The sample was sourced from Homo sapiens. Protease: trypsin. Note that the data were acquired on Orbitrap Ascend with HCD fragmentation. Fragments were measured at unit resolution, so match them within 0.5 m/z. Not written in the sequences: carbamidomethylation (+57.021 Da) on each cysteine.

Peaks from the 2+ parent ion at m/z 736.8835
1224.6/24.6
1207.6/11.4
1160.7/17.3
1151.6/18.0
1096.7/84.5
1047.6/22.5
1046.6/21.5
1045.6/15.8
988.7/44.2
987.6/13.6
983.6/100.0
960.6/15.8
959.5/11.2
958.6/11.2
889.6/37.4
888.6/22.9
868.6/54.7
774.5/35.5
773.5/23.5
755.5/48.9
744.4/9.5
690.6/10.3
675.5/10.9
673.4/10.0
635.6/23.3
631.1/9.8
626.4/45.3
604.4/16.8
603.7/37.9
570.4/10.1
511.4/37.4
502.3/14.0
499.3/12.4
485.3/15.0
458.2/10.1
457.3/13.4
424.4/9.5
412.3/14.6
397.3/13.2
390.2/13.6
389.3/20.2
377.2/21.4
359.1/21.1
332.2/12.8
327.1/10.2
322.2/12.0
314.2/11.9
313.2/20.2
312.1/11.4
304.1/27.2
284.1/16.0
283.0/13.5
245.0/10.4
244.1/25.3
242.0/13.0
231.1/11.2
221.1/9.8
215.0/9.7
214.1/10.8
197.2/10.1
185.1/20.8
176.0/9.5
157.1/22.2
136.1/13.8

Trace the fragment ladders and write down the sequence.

Precursor record: m/z 736.8835 | charge 2+ | neutral mass 1471.752 Da.

The y ions, taken from the C-terminus, build up from water plus a proton (19.018):
y(n) 185.1: +166.1 = residues left unassigned
y(n) 284.1: +99.0 = V
y(n) 412.3: +128.2 = K/Q
y(n) 511.4: +99.1 = V
y(n) 626.4: +115.0 = D
y(n) 755.5: +129.1 = E
y(n) 868.6: +113.1 = L/I
y(n) 983.6: +115.0 = D
y(n) 1096.7: +113.1 = L/I
y(n) 1224.6: +127.9 = K/Q
From: last y ion; to: whole peptide (MH+); difference: 248.2 = maybe F + T, or M(+15.99) + T; order not shown

Putting the steps together: [248.2 Da](K/Q)LDLEDV(K/Q)V[166.1 Da]. This is not a full sequence. Any L could be I.

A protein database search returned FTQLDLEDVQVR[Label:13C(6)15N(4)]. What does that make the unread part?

248.2 Da is FT, whose residues add up to 248.116.
166.1 Da is R[Label:13C(6)15N(4)], whose residues add up to 166.109.
Peptide mass: 1471.755 Da (calculated).

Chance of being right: 0.99
Fragment assignments:
185.1 → y1
221.1 → a2
284.1 → y2
377.2 → b3
412.3 → y3
511.4 → y4
626.4 → y5
755.5 → y6
868.6 → y7
983.6 → y8
1096.7 → y9
1207.6 → y10-NH3
1224.6 → y10